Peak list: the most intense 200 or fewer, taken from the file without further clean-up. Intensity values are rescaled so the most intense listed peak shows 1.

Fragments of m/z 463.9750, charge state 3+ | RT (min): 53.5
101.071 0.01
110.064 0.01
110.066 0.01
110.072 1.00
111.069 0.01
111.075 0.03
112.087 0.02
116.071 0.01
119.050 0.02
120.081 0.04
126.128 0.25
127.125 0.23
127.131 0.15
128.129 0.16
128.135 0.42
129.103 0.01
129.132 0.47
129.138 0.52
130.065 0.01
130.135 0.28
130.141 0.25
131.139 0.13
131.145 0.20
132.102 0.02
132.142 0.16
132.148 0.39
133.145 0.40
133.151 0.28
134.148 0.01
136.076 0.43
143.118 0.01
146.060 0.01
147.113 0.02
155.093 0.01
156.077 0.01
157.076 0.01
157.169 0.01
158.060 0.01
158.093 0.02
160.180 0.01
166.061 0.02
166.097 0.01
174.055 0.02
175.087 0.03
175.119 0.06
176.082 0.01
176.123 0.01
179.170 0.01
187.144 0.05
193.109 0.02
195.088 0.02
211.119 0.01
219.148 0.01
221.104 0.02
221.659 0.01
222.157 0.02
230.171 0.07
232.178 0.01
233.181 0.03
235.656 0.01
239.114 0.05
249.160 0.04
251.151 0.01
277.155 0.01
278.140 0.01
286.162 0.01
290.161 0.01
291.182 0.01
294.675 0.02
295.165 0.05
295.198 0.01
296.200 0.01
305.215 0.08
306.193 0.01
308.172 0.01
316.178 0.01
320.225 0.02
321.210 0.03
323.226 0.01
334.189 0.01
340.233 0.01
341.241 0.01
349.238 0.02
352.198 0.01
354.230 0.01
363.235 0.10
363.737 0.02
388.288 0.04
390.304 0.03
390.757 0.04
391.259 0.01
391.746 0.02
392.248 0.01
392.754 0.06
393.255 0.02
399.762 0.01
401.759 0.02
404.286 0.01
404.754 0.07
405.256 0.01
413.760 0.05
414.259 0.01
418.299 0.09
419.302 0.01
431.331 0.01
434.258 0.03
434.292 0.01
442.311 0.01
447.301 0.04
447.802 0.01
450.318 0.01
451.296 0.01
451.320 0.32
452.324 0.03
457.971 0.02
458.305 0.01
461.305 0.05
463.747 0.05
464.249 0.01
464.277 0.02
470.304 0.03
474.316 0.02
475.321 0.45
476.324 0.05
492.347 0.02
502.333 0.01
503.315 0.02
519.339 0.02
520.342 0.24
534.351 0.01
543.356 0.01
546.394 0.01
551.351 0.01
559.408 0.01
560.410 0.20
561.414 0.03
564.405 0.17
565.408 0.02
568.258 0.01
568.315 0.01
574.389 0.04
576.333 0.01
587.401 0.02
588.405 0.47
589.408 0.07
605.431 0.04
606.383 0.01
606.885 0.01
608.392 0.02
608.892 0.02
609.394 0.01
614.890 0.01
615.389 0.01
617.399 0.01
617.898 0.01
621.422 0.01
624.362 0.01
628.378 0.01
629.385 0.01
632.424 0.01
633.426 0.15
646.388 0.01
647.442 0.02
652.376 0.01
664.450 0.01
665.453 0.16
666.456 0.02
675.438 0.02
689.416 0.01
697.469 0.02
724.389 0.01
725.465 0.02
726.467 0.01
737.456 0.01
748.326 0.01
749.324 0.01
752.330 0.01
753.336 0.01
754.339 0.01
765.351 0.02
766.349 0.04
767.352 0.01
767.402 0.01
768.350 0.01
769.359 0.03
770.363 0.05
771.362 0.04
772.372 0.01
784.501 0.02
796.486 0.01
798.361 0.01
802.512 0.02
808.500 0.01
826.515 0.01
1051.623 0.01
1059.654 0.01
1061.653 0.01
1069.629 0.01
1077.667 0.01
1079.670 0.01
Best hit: (tmtpro)-LGIHTIK(tmtpro)
Certainty: firm
Molecular formula: C52[13C]14H114N12[15N]4O15
Calculated monoisotopic mass: 1388.9001 Da
Backbone bonds with an ion: 6 of 6
Taxon: Homo sapiens
Precursor neutral mass: 1388.903 Da
Annotation:
110.072 → imm(H)
111.075 → imm(H) M+1
126.128 → reporter
127.125 → reporter
127.131 → reporter
128.129 → reporter
128.135 → reporter
129.132 → reporter
129.138 → reporter
130.135 → reporter
130.141 → reporter
131.139 → reporter
131.145 → reporter
132.142 → reporter
132.148 → reporter
133.145 → reporter
133.151 → reporter
134.148 → reporter
211.119 → int. HT-CO
221.104 → int. HT-H2O
239.114 → int. HT
251.151 → int. IH
305.215 → intact tag
308.172 → int. GIH
334.189 → int. IHT-H2O
352.198 → int. IHT
354.230 → b4-H2O++
363.235 → b4++
363.737 → b4++ M+1
390.304 → a1
392.754 → y4-H2O++
393.255 → y4-H2O++ M+1
401.759 → y4++
404.754 → b5-H2O++
405.256 → b5-H2O++ M+1
413.760 → b5++
414.259 → b5++ M+1
418.299 → b1
419.302 → b1 M+1
434.292 → y1-NH3
451.320 → y1
452.324 → y1 M+1
457.971 → prec-H2O+++
458.305 → prec-H2O+++ M+1
470.304 → b6++
475.321 → b2
476.324 → b2 M+1
546.394 → y2-H2O
560.410 → a3
561.414 → a3 M+1
564.405 → y2
565.408 → y2 M+1
588.405 → b3
589.408 → b3 M+1
647.442 → y3-H2O
665.453 → y3
666.456 → y3 M+1
697.469 → a4
725.465 → b4
726.467 → b4 M+1
784.501 → y4-H2O
802.512 → y4
808.500 → b5-H2O
826.515 → b5

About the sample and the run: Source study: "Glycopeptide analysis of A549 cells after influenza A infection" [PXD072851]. The digest was prepared with trypsin. Method used for fragmentation: HCD.